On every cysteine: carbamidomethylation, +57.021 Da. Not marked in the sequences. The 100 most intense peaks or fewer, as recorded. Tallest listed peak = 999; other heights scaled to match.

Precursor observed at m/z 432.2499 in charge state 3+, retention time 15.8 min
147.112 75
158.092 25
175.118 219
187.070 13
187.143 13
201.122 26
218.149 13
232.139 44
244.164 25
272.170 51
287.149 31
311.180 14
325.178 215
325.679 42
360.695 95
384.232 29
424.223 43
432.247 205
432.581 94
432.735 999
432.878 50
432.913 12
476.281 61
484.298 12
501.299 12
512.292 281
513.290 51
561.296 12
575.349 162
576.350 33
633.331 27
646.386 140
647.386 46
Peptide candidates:
* RGAVQHAVTSLR - high, 99%
Elemental formula: C54H95N21O16
Monoisotopic mass: 1293.7266 Da
Error: +1.0 ppm
Bond coverage: 6 of 11
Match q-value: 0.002
Residues whose order the peaks leave open: R1-V4, T9-L11
Peak annotations: 175.118 is y1 | 476.281 is y4 | 575.349 is y5 | 646.386 is y6 | 384.232 is b4 | 512.292 is b5 | 325.178 is b6++ | 360.695 is b7++ | 158.092 is y1-NH3 | 484.298 is a5 | 432.247 is prec+++ | 201.122 is VT internal | 325.679 is b6++ 13C | 432.581 is prec+++ 13C | 432.913 is prec+++ 13C2 | 576.350 is y5 13C | 647.386 is y6 13C

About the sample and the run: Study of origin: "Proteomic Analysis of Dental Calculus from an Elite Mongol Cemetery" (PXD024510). The sample: organism: Homo sapiens; material: dental calculus (archaeological); extract: SP3 protein extraction, trypsin digest. The digest was prepared with trypsin. Recorded on Q Exactive.